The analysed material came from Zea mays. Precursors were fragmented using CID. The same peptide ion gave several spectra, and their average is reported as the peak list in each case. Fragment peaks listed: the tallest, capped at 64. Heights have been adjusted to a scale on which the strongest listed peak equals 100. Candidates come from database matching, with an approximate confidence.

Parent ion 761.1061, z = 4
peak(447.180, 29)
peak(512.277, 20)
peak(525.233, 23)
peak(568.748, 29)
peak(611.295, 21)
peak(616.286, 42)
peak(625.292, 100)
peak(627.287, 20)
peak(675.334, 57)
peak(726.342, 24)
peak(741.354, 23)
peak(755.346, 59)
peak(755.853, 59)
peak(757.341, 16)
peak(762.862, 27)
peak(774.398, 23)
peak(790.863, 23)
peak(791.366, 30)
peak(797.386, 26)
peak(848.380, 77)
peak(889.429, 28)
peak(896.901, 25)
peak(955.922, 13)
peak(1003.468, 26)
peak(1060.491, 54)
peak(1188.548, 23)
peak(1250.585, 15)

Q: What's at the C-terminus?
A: Lysine (K)

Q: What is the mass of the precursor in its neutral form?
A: Mass (neutral) 3040.395 Da, computed as (m/z − 1.00728) × 4.

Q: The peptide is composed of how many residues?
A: 28 residues long.

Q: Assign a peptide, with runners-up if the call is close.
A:
* HNIDFVAHDSLPYADASGAGNDVYEHVK (confident, 99%)

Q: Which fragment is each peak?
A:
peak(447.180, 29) int. PYAD
peak(512.277, 20) y4
peak(525.233, 23) b9^2+
peak(568.748, 29) b10^2+
peak(611.295, 21) unassigned
peak(616.286, 42) b11-H2O^2+
peak(625.292, 100) b11^2+
peak(627.287, 20) b5
peak(675.334, 57) y5
peak(726.342, 24) b6
peak(741.354, 23) unassigned
peak(755.346, 59) b13^2+
peak(755.853, 59) b13^2+ 13C
peak(757.341, 16) unassigned
peak(762.862, 27) unassigned
peak(774.398, 23) y6
peak(790.863, 23) b14^2+
peak(791.366, 30) b14^2+ 13C
peak(797.386, 26) b7
peak(848.380, 77) b15^2+
peak(889.429, 28) y7
peak(896.901, 25) y17^2+
peak(955.922, 13) b18^2+
peak(1003.468, 26) y8
peak(1060.491, 54) y9
peak(1188.548, 23) y11
peak(1250.585, 15) unassigned